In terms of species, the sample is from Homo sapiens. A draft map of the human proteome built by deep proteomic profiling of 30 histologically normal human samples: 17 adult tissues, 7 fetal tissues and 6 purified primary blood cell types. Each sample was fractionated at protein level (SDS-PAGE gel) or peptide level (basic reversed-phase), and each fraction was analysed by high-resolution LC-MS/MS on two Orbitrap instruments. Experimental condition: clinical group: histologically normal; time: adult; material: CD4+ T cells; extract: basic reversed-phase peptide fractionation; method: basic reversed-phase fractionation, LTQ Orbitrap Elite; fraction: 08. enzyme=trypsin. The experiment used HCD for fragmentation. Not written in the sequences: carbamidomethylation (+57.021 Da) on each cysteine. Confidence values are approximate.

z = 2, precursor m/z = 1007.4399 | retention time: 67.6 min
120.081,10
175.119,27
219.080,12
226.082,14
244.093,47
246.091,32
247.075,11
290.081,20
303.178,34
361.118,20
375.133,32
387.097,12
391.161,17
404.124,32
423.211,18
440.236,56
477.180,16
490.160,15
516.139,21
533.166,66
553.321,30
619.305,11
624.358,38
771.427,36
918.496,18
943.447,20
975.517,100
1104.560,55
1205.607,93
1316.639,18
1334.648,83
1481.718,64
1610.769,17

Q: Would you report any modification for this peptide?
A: Yes, the peptide bears carbamylation on the N-terminus.

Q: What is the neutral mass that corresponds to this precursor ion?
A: Mass (neutral) 2012.865 Da, computed as (m/z − 1.00728) × 2.

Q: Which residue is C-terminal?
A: Arginine [R].

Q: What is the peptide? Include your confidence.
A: (+43.01)-DMNEFETEGFFALHQR (confidence 99%)

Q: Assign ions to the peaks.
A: 975.517 y8, 1205.607 y10, 1334.648 y11, 533.166 b4, 1481.718 y12, 440.236 y3, 1104.560 y9, 244.093 int. NE, 624.358 y5, 771.427 y6, 303.178 y2, 404.124 b3, 246.091 int. MN, 375.133 int. MNE, 553.321 y4, 175.119 y1, 516.139 b4-NH3, 290.081 b2, 1316.639 y11-H2O, 423.211 y3-NH3, 918.496 y7, 1610.769 y13, 391.161 int. NEF, 226.082 int. NE-H2O, 387.097 b3-NH3, 120.081 imm. F

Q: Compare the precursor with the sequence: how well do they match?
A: Expected m/z 1007.4416; deviation -1.7 ppm.

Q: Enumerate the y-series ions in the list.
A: y1, y2, y3, y4, y5, y6, y7, y8, y9, y10, y11, y12 and y13.